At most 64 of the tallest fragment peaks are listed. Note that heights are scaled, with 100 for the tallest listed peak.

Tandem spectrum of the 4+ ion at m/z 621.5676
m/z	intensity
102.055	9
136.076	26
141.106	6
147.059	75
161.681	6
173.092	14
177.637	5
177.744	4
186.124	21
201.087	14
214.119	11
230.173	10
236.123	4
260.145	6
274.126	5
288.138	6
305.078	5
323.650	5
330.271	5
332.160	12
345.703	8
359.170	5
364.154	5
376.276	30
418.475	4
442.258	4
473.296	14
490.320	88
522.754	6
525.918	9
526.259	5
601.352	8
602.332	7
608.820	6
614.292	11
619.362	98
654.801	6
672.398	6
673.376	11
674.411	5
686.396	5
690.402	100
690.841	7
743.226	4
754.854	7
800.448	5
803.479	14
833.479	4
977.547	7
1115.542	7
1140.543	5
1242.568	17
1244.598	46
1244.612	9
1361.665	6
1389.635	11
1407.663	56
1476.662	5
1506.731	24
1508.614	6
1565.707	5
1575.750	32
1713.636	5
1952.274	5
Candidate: NVDK[+229.1629]NDEAEYVC[+71.0371]IAENK[+229.1629]
P(correct): 0.99
Mods: a TMT 6/10/11-plex tag on K4, propionamide on C12 and a TMT 6/10/11-plex tag on K17
Calculated mass: 2482.2415 Da
Error: -0.1 ppm
Share of listed intensity explained: 66%
Backbone bonds with an ion: 10 of 16
From protein: Neural cell adhesion molecule 1 (Ncam1, P13595)
Species: Mus musculus
Measured neutral mass: 2482.241 Da
Labelled peaks: 376.276 is y1, 490.320 is y2, 619.362 is y3, 690.402 is y4, 345.703 is y4++, 803.479 is y5, 214.119 is b2, 800.448 is b5, 1244.598 is b9, 1407.663 is b10, 1506.731 is b11, 473.296 is y2-NH3, 601.352 is y3-H2O, 602.332 is y3-NH3, 673.376 is y4-NH3, 614.292 is b9-NH3++, 186.124 is a2, 173.092 is int EA-CO, 201.087 is int EA, 260.145 is int C[+71.0371]I-CO, 288.138 is int C[+71.0371]I, 364.154 is int AEY, 102.055 is imm. E, 136.076 is imm. Y, 230.173 is intact tag

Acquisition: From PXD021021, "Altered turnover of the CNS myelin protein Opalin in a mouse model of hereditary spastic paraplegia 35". The sample derives from Mus musculus. Sample details: material: brain myelin; mixed conditions: wild type and FA2H knockout at 6, 13 and 17 months. Proteins were proteolysed with trypsin. Measured on LTQ Orbitrap Velos. Fragment peaks have been charge-reduced to 1+ wherever their charge could be determined.